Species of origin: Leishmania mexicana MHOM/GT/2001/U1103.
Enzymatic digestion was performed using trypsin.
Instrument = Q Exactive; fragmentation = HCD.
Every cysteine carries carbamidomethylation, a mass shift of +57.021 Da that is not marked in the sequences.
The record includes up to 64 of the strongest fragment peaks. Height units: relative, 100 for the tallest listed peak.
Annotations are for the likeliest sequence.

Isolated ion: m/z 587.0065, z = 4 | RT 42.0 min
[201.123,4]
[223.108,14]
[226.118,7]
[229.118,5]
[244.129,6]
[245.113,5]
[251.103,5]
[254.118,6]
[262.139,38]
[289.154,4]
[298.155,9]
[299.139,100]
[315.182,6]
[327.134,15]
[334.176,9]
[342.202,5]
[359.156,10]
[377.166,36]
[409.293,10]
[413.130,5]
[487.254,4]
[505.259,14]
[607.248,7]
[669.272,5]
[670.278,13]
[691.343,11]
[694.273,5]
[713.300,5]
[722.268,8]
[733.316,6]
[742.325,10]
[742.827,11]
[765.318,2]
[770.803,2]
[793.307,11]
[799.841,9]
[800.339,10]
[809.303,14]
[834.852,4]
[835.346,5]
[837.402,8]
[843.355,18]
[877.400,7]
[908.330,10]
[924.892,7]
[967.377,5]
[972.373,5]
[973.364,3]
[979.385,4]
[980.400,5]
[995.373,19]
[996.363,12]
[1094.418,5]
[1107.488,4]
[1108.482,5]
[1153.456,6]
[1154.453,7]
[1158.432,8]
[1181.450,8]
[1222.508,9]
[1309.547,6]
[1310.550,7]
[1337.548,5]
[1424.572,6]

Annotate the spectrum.
y(2) 262.139
y(3) 377.166
y(4) 505.259
y(5) 691.343
y(7) 877.400
y(12)²⁺ 742.325
y(13)²⁺ 799.841
y(14)²⁺ 843.355
y(15)²⁺ 924.892
b(3) 334.176
y(2)-H2O 244.129
y(2)-NH3 245.113
y(3)-H2O 359.156
y(4)-H2O 487.254
y(12)-H2O²⁺ 733.316
y(12)²⁺ iso1 742.827
y(13)²⁺ iso1 800.339

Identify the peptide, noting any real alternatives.
#1 GLYYYSN(deam)GDRYDGEWKDDK | good

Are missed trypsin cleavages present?
2 left uncut: after R10 and K16.

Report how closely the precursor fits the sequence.
Calc. m/z 587.0053, error +2.1 ppm.

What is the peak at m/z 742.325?
m/z 742.325 is labelled y(12)²⁺, which refers to the last 12 residues (GDRYDGEWKDDK), charge 2+.

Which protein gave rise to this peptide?
MORN repeat-containing protein 1 (LMXM_29_3310, E9B1A6), residues 108 to 126.